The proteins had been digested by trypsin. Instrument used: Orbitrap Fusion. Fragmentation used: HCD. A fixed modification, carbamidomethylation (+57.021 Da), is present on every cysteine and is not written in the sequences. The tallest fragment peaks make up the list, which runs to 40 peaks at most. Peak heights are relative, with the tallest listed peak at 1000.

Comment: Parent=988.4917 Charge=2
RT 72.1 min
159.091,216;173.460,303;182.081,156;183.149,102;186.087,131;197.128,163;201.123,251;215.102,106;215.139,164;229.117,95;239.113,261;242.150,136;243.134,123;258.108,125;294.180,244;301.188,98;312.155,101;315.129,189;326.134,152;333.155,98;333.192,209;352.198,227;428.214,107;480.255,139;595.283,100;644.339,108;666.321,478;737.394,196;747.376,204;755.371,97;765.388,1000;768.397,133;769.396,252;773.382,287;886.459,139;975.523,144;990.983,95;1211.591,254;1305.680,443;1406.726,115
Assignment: THLQDAVPLTFGQELSGY, probability 99%
Mods: none; Molecular formula: C89H134N22O29; Mass error: +0.1 ppm; Matched intensity: 62%; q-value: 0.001; Observed mass: 1974.969 Da
What each peak is: 182.08 = y1 | 326.13 = y3 | 1211.59 = y11 | 239.11 = b2 | 352.20 = b3 | 480.26 = b4 | 595.28 = b5 | 666.32 = b6 | 765.39 = b7 | 975.52 = b9 | 747.38 = b7-H2O | 737.39 = a7 | 186.09 = int. GQ | 197.13 = int. VP | 201.12 = int. LS | 215.14 = int. LT | 242.15 = int. LQ | 243.13 = int. EL | 258.11 = int. QE | 315.13 = int. QDA | 333.16 = int. FGQ | 428.21 = int. LQDA | 644.34 = int. PLTFGQ